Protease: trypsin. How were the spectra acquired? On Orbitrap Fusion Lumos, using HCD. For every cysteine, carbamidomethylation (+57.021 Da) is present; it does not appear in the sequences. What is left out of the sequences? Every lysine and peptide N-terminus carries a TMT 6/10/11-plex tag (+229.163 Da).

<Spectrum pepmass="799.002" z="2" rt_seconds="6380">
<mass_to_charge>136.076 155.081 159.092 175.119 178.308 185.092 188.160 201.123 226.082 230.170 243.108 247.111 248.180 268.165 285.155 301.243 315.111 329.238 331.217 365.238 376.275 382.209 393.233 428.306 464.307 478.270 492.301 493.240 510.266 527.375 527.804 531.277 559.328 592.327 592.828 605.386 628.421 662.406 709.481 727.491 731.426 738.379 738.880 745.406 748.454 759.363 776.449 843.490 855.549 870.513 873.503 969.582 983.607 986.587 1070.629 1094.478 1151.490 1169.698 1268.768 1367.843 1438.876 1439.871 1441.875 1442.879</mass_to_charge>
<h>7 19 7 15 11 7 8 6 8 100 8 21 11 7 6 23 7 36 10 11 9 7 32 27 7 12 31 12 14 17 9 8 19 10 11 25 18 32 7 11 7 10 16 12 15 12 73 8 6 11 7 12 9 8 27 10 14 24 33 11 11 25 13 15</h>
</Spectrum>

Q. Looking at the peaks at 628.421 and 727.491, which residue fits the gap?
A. That is a gap of 99.070, so it matches valine (V) (residue mass 99.068).

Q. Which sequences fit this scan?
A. VVVTVAGQVVGLAR (very strong)

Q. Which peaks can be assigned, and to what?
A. y1 = 175.12, tag ion = 230.17, int GQV = 285.16, a1 = 301.24, b1 = 329.24, b2 = 428.31, b3 = 527.38, b4 = 628.42, b5-H2O = 709.48, b5 = 727.49, b7 = 855.55, y9 = 870.51, y10 = 969.58, b8 = 983.61, y11 = 1070.63, y12 = 1169.70, y13 = 1268.77